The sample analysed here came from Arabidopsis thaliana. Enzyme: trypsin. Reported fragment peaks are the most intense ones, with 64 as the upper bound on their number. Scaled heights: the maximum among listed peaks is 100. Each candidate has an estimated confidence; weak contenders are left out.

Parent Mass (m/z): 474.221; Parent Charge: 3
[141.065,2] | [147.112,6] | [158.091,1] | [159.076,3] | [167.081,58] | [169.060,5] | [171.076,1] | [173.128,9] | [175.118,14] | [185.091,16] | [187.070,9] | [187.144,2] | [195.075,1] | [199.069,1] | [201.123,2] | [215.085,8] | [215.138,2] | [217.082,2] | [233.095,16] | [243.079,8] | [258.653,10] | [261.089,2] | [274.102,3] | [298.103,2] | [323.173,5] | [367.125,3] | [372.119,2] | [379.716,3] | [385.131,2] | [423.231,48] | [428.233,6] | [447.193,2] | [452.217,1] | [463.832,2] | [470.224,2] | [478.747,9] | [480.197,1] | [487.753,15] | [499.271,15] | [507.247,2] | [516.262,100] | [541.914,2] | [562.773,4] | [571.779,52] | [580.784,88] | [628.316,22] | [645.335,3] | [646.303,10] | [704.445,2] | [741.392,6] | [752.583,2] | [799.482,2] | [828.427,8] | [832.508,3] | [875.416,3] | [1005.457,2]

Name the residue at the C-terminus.
R, arginine.

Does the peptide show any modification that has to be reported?
No, there is none to report.

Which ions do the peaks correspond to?
y1 +R 175.12
y4^2+ +ANR 258.65
y5 +E 645.34
y5^2+ 323.17
y6^2+ +L 379.72
y7^2+ +S 423.23
y8^2+ +E 487.75
y9^2+ +G 516.26
y10^2+ +E 580.78
y11^2+ +M 646.30
b2 +EM 261.09
y1-17 158.09
y3-17 428.23
y4-17 499.27
y5-17 628.32
y6-17 741.39
y7-17 828.43
y8-18^2+ 478.75
y10-18^2+ 571.78
b2-18 243.08
b3-18 372.12
a2 233.10
int. EG-28 159.08
int. EG-18 169.06
int. SL-28 173.13
int. EG 187.07
int. ES-18 199.07
int. SL 201.12
int. ES 217.08
int. GES 274.10

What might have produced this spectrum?
1. EMEGESLEANRR - 99%